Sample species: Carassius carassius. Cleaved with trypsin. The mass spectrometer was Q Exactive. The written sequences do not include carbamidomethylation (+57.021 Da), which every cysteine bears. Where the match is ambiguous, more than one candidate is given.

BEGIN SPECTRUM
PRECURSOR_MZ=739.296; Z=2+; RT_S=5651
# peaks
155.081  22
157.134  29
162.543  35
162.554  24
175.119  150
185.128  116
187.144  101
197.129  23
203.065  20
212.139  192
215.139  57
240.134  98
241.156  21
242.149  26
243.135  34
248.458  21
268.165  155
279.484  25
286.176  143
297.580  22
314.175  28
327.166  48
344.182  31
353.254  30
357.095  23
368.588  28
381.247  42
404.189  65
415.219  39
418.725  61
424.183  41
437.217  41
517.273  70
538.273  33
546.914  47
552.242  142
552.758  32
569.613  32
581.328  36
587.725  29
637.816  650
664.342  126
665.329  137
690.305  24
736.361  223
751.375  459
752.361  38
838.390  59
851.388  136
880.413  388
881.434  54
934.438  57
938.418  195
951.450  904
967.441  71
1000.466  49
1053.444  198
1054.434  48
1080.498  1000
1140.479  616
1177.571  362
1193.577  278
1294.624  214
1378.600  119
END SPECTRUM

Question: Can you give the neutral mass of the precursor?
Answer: 1476.577 Da, obtained as 2 × (m/z − 1.00728).

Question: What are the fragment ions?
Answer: 1140.479 = y10 | 736.361 = y6 | 1053.444 = y9 | 938.418 = y8 | 175.119 = y1 | 552.242 = y4 | 665.329 = y5 | 851.388 = y7 | 240.134 = b3-98 | 327.166 = b4-98 | 437.217 = y3 | 690.305 = precursor-98(2+)

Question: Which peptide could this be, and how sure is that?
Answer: GS(ph)ISDSDALDFDR (good, 90%); alternatively GSIS(ph)DSDALDFDR (speculative, 5%)
These differ only in where the modification sits.